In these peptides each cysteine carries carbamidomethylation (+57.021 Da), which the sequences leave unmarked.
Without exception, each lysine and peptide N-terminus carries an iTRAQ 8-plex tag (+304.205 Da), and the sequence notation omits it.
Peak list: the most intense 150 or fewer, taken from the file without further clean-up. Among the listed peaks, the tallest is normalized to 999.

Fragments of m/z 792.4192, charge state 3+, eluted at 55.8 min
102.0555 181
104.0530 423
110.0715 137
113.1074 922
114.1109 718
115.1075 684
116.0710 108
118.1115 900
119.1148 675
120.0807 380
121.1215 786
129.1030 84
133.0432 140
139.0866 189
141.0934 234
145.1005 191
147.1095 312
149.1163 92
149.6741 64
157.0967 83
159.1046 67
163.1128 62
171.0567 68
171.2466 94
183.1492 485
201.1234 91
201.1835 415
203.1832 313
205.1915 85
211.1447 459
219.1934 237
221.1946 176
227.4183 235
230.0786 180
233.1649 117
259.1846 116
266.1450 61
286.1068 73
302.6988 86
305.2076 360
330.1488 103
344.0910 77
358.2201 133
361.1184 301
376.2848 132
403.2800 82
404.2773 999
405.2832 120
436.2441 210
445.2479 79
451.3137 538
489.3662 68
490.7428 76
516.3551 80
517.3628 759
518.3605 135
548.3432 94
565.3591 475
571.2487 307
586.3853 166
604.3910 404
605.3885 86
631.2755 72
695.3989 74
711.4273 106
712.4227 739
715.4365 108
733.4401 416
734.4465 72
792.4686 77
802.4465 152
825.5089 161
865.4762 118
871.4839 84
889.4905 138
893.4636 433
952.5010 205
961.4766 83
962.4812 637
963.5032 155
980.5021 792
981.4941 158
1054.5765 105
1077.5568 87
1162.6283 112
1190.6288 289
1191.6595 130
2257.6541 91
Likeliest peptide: VLSECSPLMNDIFNK 0.99
Elemental formula: C90[13C]14H171N25[15N]2O31S2; Bond coverage: 13 of 14; Protein match: Coatomer subunit beta (COPB1, A0A452EUP0); Position in protein: 619-633; Species: Capra hircus; Order not shown by the fragments: N10-D11
Peak annotations: 102.0555 [imm. E]; 104.0530 [imm. M]; 113.1074 [reporter]; 114.1109 [reporter]; 115.1075 [reporter]; 118.1115 [reporter]; 119.1148 [reporter]; 121.1215 [reporter]; 133.0432 [imm. C(cam)]; 183.1492 [int(PL-CO)]; 201.1234 [int(LS)]; 211.1447 [int(PL)]; 361.1184 [int(MND)]; 376.2848 [a1]; 404.2773 [b1]; 405.2832 [b1 iso1]; 451.3137 [y1]; 489.3662 [a2]; 517.3628 [b2]; 565.3591 [y2]; 571.2487 [int(PLMND)]; 586.3853 [b3-H2O]; 604.3910 [b3]; 605.3885 [b3 iso1]; 695.3989 [y3-NH3]; 712.4227 [y3]; 715.4365 [b4-H2O]; 733.4401 [b4]; 734.4465 [b4 iso1]; 825.5089 [y4]; 893.4636 [b5]; 952.5010 [a6]; 962.4812 [b6-H2O]; 980.5021 [b6]; 1054.5765 [y6]; 1077.5568 [b7]; 1190.6288 [b8]

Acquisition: The sample was sourced from Capra hircus. Sample conditions: strain: Anhui white goat; material: ovary; itraq mix: prepubertal and pubertal ovaries. Enzyme used for proteolysis: trypsin. MS instrument: Q Exactive HF.